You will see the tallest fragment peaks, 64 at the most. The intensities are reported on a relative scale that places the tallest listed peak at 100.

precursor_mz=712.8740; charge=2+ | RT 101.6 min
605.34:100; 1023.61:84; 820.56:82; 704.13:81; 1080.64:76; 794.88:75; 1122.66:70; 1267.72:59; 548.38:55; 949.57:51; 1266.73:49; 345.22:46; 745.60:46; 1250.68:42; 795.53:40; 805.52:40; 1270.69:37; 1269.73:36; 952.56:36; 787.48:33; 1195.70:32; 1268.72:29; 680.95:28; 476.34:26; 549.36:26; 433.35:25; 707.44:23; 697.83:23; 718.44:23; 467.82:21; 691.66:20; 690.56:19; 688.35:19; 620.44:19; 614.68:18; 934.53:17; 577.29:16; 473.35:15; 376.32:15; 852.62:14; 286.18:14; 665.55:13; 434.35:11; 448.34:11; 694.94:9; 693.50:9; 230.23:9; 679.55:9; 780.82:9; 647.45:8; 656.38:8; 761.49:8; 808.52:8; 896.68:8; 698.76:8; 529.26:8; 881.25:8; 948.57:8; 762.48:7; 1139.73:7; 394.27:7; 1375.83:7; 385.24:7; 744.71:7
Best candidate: [+229.1629]-DMELSFAVQR
Assignment confidence: 0.99
Theoretical neutral mass: 1423.7332 Da
Matched intensity: 51%
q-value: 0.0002
Precursor neutral mass: 1423.733 Da
Order taken from the database: none
What each peak is: 286.18 -> y2-NH3, 345.22 -> b1, 385.24 -> y3-NH3, 448.34 -> a2, 473.35 -> y4, 476.34 -> b2, 577.29 -> a3, 605.34 -> b3, 620.44 -> y5, 704.13 -> precursor-H2O²⁺, 707.44 -> y6, 718.44 -> b4, 787.48 -> b5-H2O, 805.52 -> b5, 820.56 -> y7, 934.53 -> b6-H2O, 949.57 -> y8, 952.56 -> b6, 1023.61 -> b7, 1080.64 -> y9, 1122.66 -> b8, 1250.68 -> b9

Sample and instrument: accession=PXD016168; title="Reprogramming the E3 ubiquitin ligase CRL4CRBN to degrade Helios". Organism of origin: Homo sapiens. Urea lysis, reduction/alkylation, methanol/chloroform precipitation, LysC/trypsin digestion, TMT 11-plex labelling, high-pH reversed-phase fractionation into 24 pooled fractions; nanoLC 190 min gradient on Orbitrap Fusion Lumos. Recorded for this sample: run type: fraction series; strain: Jurkat; material: cells; health: T-cell acute lymphoblastic leukemia cell line; time: 4 hours; tmt channels: vehicle (DMSO) x3, ALV1 1 µM, ALV2 1 µM; fraction: 16. Protease: trypsin. The instrument in this experiment was Orbitrap Fusion Lumos; ions were fragmented by CID. Fragment masses are of low resolution, good to about 0.5 m/z.